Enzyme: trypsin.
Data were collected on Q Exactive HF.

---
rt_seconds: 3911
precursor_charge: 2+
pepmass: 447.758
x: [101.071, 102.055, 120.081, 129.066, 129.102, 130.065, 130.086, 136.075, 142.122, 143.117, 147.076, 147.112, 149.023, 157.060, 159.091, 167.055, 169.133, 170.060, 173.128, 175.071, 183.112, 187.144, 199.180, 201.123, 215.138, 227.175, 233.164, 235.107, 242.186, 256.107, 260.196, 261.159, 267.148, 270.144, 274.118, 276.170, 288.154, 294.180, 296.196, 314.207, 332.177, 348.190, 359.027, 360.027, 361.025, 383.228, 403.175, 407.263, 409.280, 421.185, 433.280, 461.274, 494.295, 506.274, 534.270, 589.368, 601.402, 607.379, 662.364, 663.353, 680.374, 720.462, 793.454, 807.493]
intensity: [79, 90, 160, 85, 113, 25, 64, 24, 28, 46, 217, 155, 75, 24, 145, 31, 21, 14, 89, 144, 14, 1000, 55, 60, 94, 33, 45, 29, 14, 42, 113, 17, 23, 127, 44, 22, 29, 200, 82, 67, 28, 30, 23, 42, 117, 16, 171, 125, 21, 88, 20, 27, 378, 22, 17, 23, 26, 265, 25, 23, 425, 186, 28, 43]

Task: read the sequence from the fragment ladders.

The precursor is at m/z 447.758, its charge is 2+, and its neutral mass is 893.501 Da.

In the y series, reading runs from the C-terminus and begins at water plus a proton (19.018):
y1 147.112: +128.094 = K
y2 260.196: +113.084 = L/I
y3 407.263: +147.067 = F
y4 494.295: +87.032 = S
y5 680.374: +186.079 = W
y6 793.454: +113.080 = L/I
Step from the last y ion to MH+: 101.05 = T

The matching sequence is TLWSFLK, which has a calculated mass of 893.501 Da. The masses do not tell L from I, so that choice is not read from the ladders.

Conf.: 99%
Peak annotations: y1 (147.112), y2 (260.196), y3 (407.263), y4 (494.295), y5 (680.374), y6 (793.454), b2 (215.138), y1-H2O (129.102), y1-NH3 (130.086), y2-H2O (242.186), y5-H2O (662.364), y5-NH3 (663.353), y5-NH3++ (332.177), a2 (187.144), FL-CO internal (233.164), SF internal (235.107), WS-H2O internal (256.107), FL internal (261.159), WS internal (274.118), SFL internal (348.190), WSF-H2O internal (403.175), WSF internal (421.185), LWSF internal (534.270), imm(F) (120.081), imm(W) (159.091)